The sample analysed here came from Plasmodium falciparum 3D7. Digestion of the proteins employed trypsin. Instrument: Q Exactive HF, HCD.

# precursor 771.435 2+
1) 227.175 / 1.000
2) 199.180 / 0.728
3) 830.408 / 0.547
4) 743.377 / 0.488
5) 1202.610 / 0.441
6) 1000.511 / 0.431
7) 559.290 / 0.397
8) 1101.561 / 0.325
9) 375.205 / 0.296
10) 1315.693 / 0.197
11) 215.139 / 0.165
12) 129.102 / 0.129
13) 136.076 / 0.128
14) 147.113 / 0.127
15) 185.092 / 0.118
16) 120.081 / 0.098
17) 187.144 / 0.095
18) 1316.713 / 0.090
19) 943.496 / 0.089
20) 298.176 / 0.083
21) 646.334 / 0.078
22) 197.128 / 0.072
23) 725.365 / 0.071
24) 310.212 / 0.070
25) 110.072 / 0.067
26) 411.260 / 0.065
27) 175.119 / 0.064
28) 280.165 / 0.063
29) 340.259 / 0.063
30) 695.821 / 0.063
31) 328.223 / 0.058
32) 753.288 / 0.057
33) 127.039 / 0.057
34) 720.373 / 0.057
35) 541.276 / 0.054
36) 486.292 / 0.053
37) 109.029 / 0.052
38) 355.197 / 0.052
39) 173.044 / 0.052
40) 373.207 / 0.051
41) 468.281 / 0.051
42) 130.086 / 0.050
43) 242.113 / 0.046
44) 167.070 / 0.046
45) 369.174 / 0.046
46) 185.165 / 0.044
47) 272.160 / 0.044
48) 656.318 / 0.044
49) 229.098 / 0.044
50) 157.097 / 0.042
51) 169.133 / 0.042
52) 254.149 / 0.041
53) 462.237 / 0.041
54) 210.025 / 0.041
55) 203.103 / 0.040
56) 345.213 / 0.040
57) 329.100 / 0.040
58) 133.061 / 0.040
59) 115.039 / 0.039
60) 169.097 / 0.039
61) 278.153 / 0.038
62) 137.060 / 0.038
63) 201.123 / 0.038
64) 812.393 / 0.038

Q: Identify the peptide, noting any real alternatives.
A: {"ILITTGISPSPSPMK": "almost certain"}

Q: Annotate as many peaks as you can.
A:
227.18  b2
199.18  a2
830.41  y8
743.38  y7
1202.61  y12
1000.51  y10
559.29  y5
1101.56  y11
375.21  y3
1315.69  y13
215.14  int(IT)
129.10  y1-H2O
147.11  y1
185.09  int(SP)
187.14  int(IT-CO)
943.50  y9
298.18  int(ISP)
197.13  int(IT-H2O)
725.37  y7-H2O
310.21  int(LIT-H2O)
280.17  int(ISP-H2O)
340.26  b3
328.22  int(LIT)
541.28  y5-H2O
355.20  int(GISP)
373.21  int(ITTG)
130.09  y1-NH3
369.17  int(SPSP)
272.16  int(TGI)
229.10  int(PM)
157.10  int(SP-CO)
254.15  int(TGI-H2O)
462.24  y4
203.10  int(TT)
278.15  y2
201.12  int(IS)
812.39  y8-H2O

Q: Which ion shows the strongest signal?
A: Peak at m/z 227.175, assigned b2: the first 2 residues (IL), charge 1+.

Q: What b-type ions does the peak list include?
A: b2 and b3.

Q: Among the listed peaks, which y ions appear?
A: y1, y2, y3, y4, y5, y7, y8, y9, y10, y11, y12 and y13.

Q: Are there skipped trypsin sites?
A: Count: 0.